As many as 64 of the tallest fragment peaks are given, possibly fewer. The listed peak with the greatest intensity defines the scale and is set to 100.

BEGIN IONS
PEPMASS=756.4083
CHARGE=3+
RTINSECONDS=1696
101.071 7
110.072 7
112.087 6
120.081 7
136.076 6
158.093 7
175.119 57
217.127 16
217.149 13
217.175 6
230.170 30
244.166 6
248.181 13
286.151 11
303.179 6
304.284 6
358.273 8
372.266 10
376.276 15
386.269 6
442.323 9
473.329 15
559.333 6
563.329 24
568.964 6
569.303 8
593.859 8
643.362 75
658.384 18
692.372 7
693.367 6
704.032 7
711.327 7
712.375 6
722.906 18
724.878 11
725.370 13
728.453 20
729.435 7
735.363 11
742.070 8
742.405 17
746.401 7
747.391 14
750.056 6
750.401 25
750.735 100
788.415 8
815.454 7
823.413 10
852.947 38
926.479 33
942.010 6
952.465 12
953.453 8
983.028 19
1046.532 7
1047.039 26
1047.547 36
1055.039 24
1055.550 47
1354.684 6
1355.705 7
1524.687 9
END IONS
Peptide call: [TMT6plex]-RK[TMT6plex]PMSQEEMEFIQR
Probability correct: 0.99
Mods: a TMT 6/10/11-plex tag on the N-terminus and a TMT 6/10/11-plex tag on K2
Molecular formula: C92[13C]8H165N25[15N]2O28S2
Share of listed intensity explained: 54%
Precursor neutral mass: 2266.203 Da
Peak annotations: 101.07 (Q immonium), 112.09 (R-NH3 immonium), 120.08 (F immonium), 158.09 (y1-NH3), 175.12 (y1), 230.17 (whole tag), 286.15 (y2-NH3), 303.18 (y2), 358.27 (a1), 372.27 (b2++), 386.27 (b1), 563.33 (y4), 593.86 (b6++), 658.38 (b7++), 692.37 (y5), 722.91 (b8++), 750.40 (p-H2O+++), 750.74 (p-NH3+++), 788.42 (b9++), 823.41 (y6), 852.95 (b10++), 926.48 (b11++), 952.47 (y7), 983.03 (b12++), 1047.04 (b13++), 1047.55 (b13++ iso1), 1524.69 (y12)

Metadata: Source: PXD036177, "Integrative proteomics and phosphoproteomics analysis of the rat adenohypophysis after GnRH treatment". Material from Rattus norvegicus was analysed. Sample details: material: adenohypophysis; multiplexed conditions: negative control and GnRH (gonadorelin) treated. The peptides come from proteins digested with trypsin. Spectra were acquired by HCD fragmentation; the instrument was Q Exactive HF.